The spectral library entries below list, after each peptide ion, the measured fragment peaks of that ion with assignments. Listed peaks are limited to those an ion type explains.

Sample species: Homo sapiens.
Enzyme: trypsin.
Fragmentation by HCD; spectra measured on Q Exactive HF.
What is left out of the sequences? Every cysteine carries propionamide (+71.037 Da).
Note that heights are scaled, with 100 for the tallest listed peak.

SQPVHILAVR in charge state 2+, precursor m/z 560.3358
84.04 (16) (imm(Q-NH3));
86.10 (100) (imm(L/I));
101.07 (13) (imm(Q));
110.07 (28) (imm(H));
157.13 (7) (int LA-CO);
169.13 (13) (int PV-CO);
175.12 (30) (y_1);
185.13 (10) (int LA);
197.13 (20) (int PV);
199.07 (8) (b_2-NH3);
216.10 (42) (b_2);
334.19 (9) (int PVH);
354.73 (40) (y_6++);
452.79 (49) (y_8++);
458.31 (17) (y_4);
571.39 (21) (y_5);
708.45 (39) (y_6);
807.52 (9) (y_7);
904.57 (76) (y_8)
ID confidence: 0.99

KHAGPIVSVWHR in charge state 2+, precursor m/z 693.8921
110.07 (62) (imm(H));
158.09 (8) (y_1-NH3);
175.12 (80) (y_1);
209.10 (24) (int HA);
266.16 (18) (b_2);
337.20 (13) (b_3);
394.22 (9) (b_4);
620.83 (8) (y_11-H2O++);
629.84 (59) (y_11++);
684.36 (14) (y_5);
685.38 (13) (precursor-NH3++);
993.57 (31) (y_8);
1050.59 (71) (y_9);
1121.62 (100) (y_10)
ID confidence: 0.99